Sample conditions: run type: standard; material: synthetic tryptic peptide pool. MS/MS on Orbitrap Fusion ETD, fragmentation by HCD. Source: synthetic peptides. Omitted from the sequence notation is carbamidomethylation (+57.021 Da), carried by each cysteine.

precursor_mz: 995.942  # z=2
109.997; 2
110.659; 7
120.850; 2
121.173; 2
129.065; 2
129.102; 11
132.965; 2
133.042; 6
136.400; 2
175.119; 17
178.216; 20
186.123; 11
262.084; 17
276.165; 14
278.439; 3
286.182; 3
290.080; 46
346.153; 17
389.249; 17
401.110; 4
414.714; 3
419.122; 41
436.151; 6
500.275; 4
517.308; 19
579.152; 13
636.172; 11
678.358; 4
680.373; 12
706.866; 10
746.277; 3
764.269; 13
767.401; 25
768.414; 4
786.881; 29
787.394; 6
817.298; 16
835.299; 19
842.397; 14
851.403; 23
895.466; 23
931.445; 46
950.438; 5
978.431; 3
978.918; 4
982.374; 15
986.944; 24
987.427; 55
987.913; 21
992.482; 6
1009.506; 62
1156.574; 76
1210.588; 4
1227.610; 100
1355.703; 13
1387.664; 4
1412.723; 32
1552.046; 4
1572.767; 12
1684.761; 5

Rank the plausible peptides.
CEECGKAFNQSYQLTR, high

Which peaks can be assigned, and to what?
175.119: y1 | 276.165: y2 | 389.249: y3 | 517.308: y4 | 680.373: y5 | 767.401: y6 | 895.466: y7 | 1009.506: y8 | 1156.574: y9 | 1227.610: y10 | 1355.703: y11 | 678.358: y11²⁺ | 1412.723: y12 | 706.866: y12²⁺ | 1572.767: y13 | 786.881: y13²⁺ | 851.403: y14²⁺ | 290.080: b2 | 419.122: b3 | 579.152: b4 | 636.172: b5 | 764.269: b6 | 835.299: b7 | 982.374: b8 | 992.482: y8-NH3 | 1210.588: y10-NH3 | 1684.761: y14-NH3 | 842.397: y14-H2O²⁺ | 401.110: b3-H2O | 817.298: b7-H2O | 133.042: a1 | 262.084: a2 | 987.427: precursor-NH3²⁺ | 186.123: int(GK) | 346.153: int(CGK) | 768.414: y6 M+1 | 787.394: y13²⁺ M+1 | 987.913: precursor-NH3²⁺ M+1

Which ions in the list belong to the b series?
b2, b3, b4, b5, b6, b7 and b8.

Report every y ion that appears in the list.
y1, y2, y3, y4, y5, y6, y7, y8, y9, y10, y11, y12, y13 and y14.